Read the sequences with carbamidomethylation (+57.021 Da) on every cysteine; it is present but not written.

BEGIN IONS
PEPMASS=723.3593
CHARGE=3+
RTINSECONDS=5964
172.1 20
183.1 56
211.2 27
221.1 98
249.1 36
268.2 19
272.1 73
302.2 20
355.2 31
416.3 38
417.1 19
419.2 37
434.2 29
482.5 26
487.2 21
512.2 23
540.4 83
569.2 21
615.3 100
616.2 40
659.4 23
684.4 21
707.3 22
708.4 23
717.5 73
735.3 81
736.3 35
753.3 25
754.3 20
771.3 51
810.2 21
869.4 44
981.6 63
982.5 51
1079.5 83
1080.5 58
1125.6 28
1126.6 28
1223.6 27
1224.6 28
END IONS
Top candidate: TFGGAPGFPLGSPLSS(+79.97)PVFPR - 98%
Intensity explained: 67% | Protein match: Desmin (DES, P17661) | Organism: Homo sapiens | Measured neutral mass: 2167.056 Da | Order not shown by the fragments: T1-F2, G3-A5, P6-F8, P9-L10, G11-S12, S15-S16, P17-V18, P20-R21
Matched peaks:
a2: 221.1
b2: 249.1
y2: 272.1
y3: 419.2
b5: 434.2
y9++: 540.4
y5: 615.3
y5 isotope: 616.2
y6-H3PO4: 684.4
a8: 707.3
y13-H2O++: 708.4
b8: 735.3
b8 isotope: 736.3
y7-H3PO4: 771.3
y7: 869.4
y9-H3PO4: 981.6
y8: 982.5
y9: 1079.5
y9 isotope: 1080.5
y11-H3PO4: 1125.6
y11: 1223.6

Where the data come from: This one is from Homo sapiens. Sample conditions: material: skeletal muscle biopsy; clinical group: healthy (no neuromuscular disorder); extract: whole tissue protein lysate, tryptic digest. Digestion protease: trypsin. Data were collected with HCD fragmentation on Orbitrap Fusion Lumos. Fragment tolerance: 0.5 m/z.